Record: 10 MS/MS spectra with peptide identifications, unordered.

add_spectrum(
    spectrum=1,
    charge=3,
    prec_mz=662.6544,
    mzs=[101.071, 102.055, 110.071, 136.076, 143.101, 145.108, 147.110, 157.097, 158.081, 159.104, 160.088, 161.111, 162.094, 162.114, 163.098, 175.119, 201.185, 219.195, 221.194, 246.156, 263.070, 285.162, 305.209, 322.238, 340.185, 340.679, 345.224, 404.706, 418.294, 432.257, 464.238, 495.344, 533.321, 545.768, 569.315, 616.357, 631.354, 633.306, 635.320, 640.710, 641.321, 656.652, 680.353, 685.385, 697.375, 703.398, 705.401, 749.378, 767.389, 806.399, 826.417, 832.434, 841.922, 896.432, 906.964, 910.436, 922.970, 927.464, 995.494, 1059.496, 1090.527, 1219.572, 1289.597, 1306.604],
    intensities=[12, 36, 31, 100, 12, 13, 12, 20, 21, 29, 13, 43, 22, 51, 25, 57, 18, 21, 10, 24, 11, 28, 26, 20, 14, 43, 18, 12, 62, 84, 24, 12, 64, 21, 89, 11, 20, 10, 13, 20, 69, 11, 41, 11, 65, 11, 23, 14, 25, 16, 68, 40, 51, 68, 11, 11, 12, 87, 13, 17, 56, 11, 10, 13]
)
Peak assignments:
101.07  Q immonium
102.06  E immonium
110.07  H immonium
136.08  Y immonium
175.12  y1
246.16  y2
263.07  internal DM[+15.9949]
285.16  y5++
340.19  y6-H2O++
340.68  y6-NH3++
345.22  y3
404.71  y7-H2O++
418.29  b1
432.26  y4
464.24  y8++
533.32  b2
545.77  y9++
569.32  y5
616.36  b3-CH4SO
641.32  precursor-CH4SO+++
656.65  precursor-H2O+++
680.35  b3
697.38  y6
749.38  b4-H2O
767.39  b4
826.42  y7
832.43  b5-CH4SO
896.43  b5
910.44  y8-NH3
927.46  y8
995.49  b6-CH4SO
1059.50  b6
1090.53  y9
1219.57  y10
1289.60  b8
1306.60  y11
Proposed peptide: [+304.2054]-IDM[+15.9949]SEYTEQHSVAR - 99%
Molecular formula: C76[13C]7H132N23[15N]O30S | Mass error: -2.7 ppm | Bond coverage: 13 of 13 | Residues the ladder does not order: none

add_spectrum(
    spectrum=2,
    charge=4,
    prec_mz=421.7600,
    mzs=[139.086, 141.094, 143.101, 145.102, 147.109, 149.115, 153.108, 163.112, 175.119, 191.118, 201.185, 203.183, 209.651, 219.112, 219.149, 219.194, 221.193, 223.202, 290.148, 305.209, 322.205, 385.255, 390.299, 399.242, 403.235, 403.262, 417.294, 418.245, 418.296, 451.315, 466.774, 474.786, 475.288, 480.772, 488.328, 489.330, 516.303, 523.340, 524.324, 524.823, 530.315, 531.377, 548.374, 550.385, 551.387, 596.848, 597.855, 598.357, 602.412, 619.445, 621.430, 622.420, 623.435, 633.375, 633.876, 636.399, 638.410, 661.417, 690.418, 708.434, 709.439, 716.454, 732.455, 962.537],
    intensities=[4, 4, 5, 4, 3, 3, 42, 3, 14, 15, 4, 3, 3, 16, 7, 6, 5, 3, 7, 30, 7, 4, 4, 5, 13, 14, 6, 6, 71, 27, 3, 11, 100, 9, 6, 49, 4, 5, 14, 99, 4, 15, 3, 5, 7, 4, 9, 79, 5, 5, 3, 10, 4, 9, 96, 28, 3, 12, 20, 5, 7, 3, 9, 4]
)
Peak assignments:
175.12  y1
191.12  internal AF-CO
219.11  internal AF
290.15  y2
390.30  a1
399.24  y7+++
403.24  y3
418.30  b1
466.77  y5-NH3++
475.29  y5++
489.33  b2
516.30  y6-NH3++
524.82  y6++
598.36  y7++
633.88  y8++
636.40  b3
661.42  internal K[+304.2054]LD
Proposed peptide: [+304.2054]-LAFVNK[+304.2054]LDR - 90%
Molecular formula: C63[13C]14H130N20[15N]2O19 | Mass error: -10.9 ppm | Bond coverage: 7 of 8 | Residues the ladder does not order: N5-K6

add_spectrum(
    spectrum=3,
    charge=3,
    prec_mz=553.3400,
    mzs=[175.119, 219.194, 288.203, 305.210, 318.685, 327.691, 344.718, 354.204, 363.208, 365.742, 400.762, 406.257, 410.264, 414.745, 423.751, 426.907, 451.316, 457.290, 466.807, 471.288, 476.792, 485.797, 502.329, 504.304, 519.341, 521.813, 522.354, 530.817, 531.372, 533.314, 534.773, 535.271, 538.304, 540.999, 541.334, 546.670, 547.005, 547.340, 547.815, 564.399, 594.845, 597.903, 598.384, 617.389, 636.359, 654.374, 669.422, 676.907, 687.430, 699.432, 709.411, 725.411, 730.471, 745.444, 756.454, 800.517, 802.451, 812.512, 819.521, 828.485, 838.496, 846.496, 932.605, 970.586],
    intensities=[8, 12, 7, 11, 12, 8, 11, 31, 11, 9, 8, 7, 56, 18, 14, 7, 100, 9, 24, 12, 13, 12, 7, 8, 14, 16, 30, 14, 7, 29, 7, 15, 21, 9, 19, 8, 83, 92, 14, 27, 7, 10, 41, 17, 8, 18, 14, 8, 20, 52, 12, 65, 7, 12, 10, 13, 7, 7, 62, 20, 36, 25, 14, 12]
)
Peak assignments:
305.21  cleaved tag
451.32  y1
457.29  y5++
476.79  y6-H2O++
485.80  y6++
504.30  b3
547.34  precursor-H2O+++
598.38  y2
617.39  b4
699.43  y3
745.44  b6
812.51  y4
828.49  b7-H2O
846.50  b7
970.59  y6
Proposed peptide: [+304.2054]-AGALAGTLTFK[+304.2054] - 99%
Molecular formula: C62[13C]14H128N18[15N]2O20 | Mass error: -2.6 ppm | Bond coverage: 8 of 10 | Residues the ladder does not order: A1-A3

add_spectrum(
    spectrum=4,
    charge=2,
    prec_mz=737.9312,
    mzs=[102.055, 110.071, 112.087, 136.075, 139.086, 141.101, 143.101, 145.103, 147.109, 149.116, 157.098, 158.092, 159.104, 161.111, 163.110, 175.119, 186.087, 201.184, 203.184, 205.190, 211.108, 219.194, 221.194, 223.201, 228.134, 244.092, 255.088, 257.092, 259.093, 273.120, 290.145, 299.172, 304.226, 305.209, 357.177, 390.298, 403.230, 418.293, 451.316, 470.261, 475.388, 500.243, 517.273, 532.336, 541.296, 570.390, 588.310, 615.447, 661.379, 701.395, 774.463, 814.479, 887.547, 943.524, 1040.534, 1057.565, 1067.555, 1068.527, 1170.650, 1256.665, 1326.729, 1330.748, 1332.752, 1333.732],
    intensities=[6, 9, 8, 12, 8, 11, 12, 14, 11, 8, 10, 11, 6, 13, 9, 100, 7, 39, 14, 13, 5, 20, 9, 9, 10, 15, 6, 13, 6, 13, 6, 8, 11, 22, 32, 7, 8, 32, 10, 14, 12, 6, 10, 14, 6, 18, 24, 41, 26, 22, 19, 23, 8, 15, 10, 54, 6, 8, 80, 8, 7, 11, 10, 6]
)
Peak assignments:
102.06  E immonium
112.09  R-NH3 immonium
158.09  y1-NH3
175.12  y1
186.09  internal AN
228.13  internal NI
244.09  internal NE
273.12  y2-NH3
290.15  y2
299.17  internal LAN
357.18  internal NEL
390.30  a1
403.23  y3
418.29  b1
470.26  internal NELL
500.24  y4-NH3
517.27  y4
532.34  b2
588.31  y5
661.38  b3
701.40  y6
774.46  b4
814.48  y7
887.55  b5
943.52  y8
1040.53  y9-NH3
1057.57  y9
Proposed peptide: [+304.2054]-INELLANIDR - 99%
Molecular formula: C57[13C]7H111N18[15N]O20 | Mass error: +1.4 ppm | Bond coverage: 9 of 9 | Residues the ladder does not order: none

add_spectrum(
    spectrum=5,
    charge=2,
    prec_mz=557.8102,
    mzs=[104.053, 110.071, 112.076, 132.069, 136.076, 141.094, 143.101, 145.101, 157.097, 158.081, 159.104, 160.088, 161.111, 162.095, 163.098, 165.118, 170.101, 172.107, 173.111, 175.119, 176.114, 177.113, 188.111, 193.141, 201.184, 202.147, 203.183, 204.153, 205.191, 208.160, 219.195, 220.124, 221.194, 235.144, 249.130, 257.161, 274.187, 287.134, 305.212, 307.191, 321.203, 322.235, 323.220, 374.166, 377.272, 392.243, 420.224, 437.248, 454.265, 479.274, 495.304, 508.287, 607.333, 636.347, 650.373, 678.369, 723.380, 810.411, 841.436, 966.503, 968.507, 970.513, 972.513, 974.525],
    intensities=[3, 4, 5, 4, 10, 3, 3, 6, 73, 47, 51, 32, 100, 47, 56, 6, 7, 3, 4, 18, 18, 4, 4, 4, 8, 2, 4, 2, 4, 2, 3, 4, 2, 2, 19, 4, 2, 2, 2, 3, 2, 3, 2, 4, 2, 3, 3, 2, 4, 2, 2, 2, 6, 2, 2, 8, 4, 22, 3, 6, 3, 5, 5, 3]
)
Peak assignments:
136.08  Y immonium
175.12  y1
257.16  y2-NH3
274.19  y2
305.21  cleaved tag
392.24  b1
420.22  y3-NH3
437.25  y3
479.27  b2
508.29  y4
607.33  b3
636.35  y5
650.37  a4
678.37  b4
723.38  y6
841.44  b5
Proposed peptide: [+304.2054]-SSQAYVR - 90%
Molecular formula: C41[13C]7H79N14[15N]O15 | Mass error: -2.4 ppm | Bond coverage: 6 of 6 | Residues the ladder does not order: none

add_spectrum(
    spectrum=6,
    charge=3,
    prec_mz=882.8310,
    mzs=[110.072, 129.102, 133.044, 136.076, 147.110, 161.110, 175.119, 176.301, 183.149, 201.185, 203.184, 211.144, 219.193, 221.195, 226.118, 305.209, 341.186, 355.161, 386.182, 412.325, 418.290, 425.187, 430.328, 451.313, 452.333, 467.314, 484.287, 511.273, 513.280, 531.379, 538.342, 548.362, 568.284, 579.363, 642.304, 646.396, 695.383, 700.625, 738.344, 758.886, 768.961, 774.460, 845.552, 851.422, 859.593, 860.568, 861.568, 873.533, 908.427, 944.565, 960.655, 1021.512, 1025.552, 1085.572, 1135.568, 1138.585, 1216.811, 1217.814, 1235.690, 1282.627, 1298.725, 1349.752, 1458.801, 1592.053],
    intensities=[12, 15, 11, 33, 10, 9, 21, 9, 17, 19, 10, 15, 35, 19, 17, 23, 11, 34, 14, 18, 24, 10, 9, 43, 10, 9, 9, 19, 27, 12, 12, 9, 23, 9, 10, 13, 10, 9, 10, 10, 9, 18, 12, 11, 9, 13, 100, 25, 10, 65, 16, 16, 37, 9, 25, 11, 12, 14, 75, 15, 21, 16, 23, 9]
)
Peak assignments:
110.07  H immonium
175.12  y1
355.16  internal PQE
418.29  b1
513.28  y8++
531.38  b2
774.46  b5
873.53  b6
944.57  b7
1025.55  y8
1235.69  y10
1298.73  b10
Proposed peptide: [+304.2054]-LLDAGVAPQEIPLPHEFLINR - 99%
Molecular formula: C115[13C]7H196N31[15N]O33 | Mass error: -5.1 ppm | Bond coverage: 9 of 20 | Residues the ladder does not order: D3-G5, P8-E10, P12-L13, P14-N20

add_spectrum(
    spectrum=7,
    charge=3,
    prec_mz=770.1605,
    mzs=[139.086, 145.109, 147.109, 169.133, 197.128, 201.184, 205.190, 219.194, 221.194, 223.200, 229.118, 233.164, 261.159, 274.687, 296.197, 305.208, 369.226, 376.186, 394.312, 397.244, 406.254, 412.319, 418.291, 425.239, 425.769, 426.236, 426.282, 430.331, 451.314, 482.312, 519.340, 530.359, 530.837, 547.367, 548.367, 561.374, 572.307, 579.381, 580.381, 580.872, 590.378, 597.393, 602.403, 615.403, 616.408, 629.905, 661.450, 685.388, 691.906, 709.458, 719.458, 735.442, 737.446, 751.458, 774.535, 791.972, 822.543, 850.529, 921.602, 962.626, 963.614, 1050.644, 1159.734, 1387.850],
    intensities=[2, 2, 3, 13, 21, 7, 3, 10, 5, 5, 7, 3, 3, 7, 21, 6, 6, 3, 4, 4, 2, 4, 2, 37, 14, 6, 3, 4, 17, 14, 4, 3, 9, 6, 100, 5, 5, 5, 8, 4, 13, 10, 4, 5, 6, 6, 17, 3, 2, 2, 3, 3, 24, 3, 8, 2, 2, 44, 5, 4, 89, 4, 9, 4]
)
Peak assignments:
169.13  internal PV-CO
197.13  internal PV
229.12  internal VE
233.16  internal FL-CO
261.16  internal FL
274.69  y2++
296.20  internal PVV
305.21  cleaved tag
376.19  internal VEF
406.25  b1
425.24  internal PVVE
451.31  y1
519.34  b2
530.36  y2-H2O
548.37  y2
572.31  internal PVVEF
590.38  b3
661.45  y3
685.39  internal PVVEFL
737.45  b4
774.54  y4
850.53  b5
921.60  y5
963.61  b6
1050.64  y6
1159.73  b8
1387.85  b10
Proposed peptide: [+304.2054]-TLAFLIPVVEFLLPK[+304.2054] - 90%
Molecular formula: C100[13C]14H186N22[15N]2O25 | Mass error: +7.2 ppm | Bond coverage: 13 of 14 | Residues the ladder does not order: P7-V8

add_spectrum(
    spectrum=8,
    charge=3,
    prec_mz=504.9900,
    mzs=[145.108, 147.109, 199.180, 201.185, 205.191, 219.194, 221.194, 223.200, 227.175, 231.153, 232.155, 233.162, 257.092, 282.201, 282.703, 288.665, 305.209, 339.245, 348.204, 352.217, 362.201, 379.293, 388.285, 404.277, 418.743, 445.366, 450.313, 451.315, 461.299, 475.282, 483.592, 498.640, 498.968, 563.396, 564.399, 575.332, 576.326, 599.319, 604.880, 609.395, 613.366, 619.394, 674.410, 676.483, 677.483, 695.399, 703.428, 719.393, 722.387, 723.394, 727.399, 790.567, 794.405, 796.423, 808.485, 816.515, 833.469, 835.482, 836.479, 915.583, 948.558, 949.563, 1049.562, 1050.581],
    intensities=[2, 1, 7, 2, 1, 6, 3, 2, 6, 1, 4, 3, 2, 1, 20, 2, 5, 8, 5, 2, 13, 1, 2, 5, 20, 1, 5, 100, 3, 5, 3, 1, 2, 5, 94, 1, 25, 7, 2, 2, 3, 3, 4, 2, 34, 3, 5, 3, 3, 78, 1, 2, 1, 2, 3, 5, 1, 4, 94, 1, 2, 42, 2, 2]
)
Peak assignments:
199.18  internal LL-CO
227.18  internal LL
282.70  y2++
305.21  cleaved tag
339.25  y3++
404.28  b1
451.32  y1
461.30  b2
564.40  y2
576.33  b3
677.48  y3
695.40  a4
723.39  b4
790.57  y4
808.49  a5
836.48  b5
949.56  b6
Proposed peptide: [+304.2054]-VGDFLLLK[+304.2054] - 99%
Molecular formula: C58[13C]14H121N15[15N]2O17 | Mass error: -3.6 ppm | Bond coverage: 7 of 7 | Residues the ladder does not order: none

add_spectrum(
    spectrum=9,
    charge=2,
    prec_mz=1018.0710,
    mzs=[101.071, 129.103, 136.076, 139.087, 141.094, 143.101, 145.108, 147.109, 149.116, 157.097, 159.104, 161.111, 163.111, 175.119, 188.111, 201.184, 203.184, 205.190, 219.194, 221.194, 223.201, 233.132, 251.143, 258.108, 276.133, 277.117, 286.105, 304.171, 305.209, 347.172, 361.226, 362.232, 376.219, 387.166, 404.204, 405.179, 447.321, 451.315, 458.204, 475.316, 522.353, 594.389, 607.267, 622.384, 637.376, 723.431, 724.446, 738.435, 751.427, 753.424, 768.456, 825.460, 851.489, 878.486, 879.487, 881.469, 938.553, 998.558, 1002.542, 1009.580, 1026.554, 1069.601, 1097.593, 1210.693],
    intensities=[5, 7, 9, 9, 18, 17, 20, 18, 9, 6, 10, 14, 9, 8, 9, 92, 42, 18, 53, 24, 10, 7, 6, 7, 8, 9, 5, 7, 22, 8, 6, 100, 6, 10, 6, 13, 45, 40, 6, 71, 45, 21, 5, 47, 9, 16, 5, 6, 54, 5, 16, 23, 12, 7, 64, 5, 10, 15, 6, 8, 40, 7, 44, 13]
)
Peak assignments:
101.07  Q immonium
258.11  internal EQ
276.13  internal QF
277.12  internal FE
305.21  cleaved tag
347.17  internal QFA
362.23  b1
387.17  internal FEQ-H2O
405.18  internal FEQ
447.32  a2
451.32  y1
475.32  b2
522.35  y2
594.39  a3
622.38  b3
637.38  y3
723.43  a4
738.44  y4
751.43  b4
825.46  y5
851.49  a5
879.49  b5
938.55  y6
998.56  a6
1009.58  y7
1026.55  b6
1069.60  a7
1097.59  b7
Proposed peptide: [+304.2054]-GLFEQFAISTDAK[+304.2054] - 99%
Molecular formula: C79[13C]14H147N21[15N]2O27 | Mass error: +1.3 ppm | Bond coverage: 12 of 12 | Residues the ladder does not order: none

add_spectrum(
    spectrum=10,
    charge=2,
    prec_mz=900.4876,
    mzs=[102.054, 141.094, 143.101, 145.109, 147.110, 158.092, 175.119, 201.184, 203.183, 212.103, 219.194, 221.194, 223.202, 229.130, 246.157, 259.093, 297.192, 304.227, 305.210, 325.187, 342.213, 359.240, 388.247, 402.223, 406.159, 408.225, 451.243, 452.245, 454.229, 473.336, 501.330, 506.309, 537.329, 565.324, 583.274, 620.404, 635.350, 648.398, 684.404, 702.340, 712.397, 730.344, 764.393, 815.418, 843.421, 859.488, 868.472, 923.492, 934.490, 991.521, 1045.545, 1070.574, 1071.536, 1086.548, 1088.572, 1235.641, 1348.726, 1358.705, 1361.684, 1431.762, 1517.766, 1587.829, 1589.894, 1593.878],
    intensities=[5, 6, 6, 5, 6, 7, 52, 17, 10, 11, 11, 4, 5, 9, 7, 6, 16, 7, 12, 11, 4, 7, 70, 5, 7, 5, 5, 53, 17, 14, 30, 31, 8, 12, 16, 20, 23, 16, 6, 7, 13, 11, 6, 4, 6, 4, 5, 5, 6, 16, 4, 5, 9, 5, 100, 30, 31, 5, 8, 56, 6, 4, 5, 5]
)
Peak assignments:
102.05  E immonium
158.09  y1-NH3
175.12  y1
212.10  internal PGG
229.13  y2-NH3
246.16  y2
259.09  internal EE
305.21  cleaved tag
325.19  internal PGGI
342.21  y3-NH3
359.24  y3
406.16  internal EEF
452.25  b1
454.23  internal PGGIE
501.33  b2-CH4SO
506.31  y4
583.27  internal PGGIEE
635.35  y5
648.40  b3-CH4SO
684.40  a3
712.40  b3
764.39  y6
923.49  b6
934.49  y8
991.52  y9
1071.54  y10-NH3
1088.57  y10
1235.64  y11
1348.73  y12
Proposed peptide: [+304.2054]-M[+15.9949]LFPGGIEEFLAR - 99%
Molecular formula: C76[13C]7H130N19[15N]O22S | Mass error: +0.7 ppm | Bond coverage: 12 of 12 | Residues the ladder does not order: none

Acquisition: The sample analysed here came from Phaeodactylum tricornutum. The proteins underwent trypsin digestion. Instrument: LTQ Orbitrap Velos.